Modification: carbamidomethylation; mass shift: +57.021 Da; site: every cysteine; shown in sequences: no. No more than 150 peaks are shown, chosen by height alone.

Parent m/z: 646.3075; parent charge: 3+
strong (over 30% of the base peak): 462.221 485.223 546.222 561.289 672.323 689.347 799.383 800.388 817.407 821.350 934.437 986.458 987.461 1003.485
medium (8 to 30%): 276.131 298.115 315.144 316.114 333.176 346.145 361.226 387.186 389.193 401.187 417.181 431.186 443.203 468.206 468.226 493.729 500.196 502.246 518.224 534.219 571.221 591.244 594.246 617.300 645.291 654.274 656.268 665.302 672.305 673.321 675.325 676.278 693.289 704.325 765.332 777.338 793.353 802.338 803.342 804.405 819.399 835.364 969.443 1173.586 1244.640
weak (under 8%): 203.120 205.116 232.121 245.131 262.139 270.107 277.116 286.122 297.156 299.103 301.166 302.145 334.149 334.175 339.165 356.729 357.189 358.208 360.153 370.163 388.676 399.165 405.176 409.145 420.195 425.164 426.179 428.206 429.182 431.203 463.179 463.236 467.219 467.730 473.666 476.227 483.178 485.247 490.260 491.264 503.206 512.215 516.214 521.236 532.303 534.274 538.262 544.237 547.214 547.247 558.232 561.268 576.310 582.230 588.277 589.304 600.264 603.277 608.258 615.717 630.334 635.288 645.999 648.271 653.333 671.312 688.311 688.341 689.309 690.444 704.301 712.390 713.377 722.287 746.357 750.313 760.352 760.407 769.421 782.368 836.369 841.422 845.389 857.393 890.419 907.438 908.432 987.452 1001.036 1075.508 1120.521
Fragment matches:
262.139	y(2)
333.176	y(3)
462.221	y(4)
561.289	y(5)
689.347	y(6)
817.407	y(7)
1003.485	y(8)
502.246	y(8)++
1173.586	y(10)
1244.640	y(11)
346.145	b(3)
417.181	b(4)
546.222	b(5)
693.289	b(6)
821.350	b(8)
934.437	b(9)
1120.521	b(10)
672.323	y(6)-NH3
800.388	y(7)-NH3
986.458	y(8)-NH3
493.729	y(8)-NH3++
845.389	y(15)-NH3++
399.165	b(4)-H2O
203.120	a(2)
793.353	a(8)
277.116	int EF
315.144	int WQ
316.114	int DAE
357.189	int GIW
405.176	int EFAG
443.203	int WQQ
673.321	y(6)-NH3 isotope
987.452	y(8)-NH3 isotope
987.461	y(8)-NH3 isotope
Peptide call: MVDAEFAGIWQQVEADK 0.99
Molecular formula: C86H129N21O28S
Precursor error: -1.5 ppm
Intensity explained: 50%
Backbone bonds with an ion: 13 of 16
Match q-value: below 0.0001
Protein match: Trigger factor (tig, B8GX17)
Position in protein: 312-328
Order taken from the database: M1-D3, D16-K17

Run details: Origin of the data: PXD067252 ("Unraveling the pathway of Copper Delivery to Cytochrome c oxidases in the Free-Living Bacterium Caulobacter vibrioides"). The sample was obtained from Caulobacter vibrioides NA1000. Sample conditions: strain: NA1000; material: whole cells. Proteins were cut into peptides with trypsin. Instrument for these spectra: timsTOF Pro.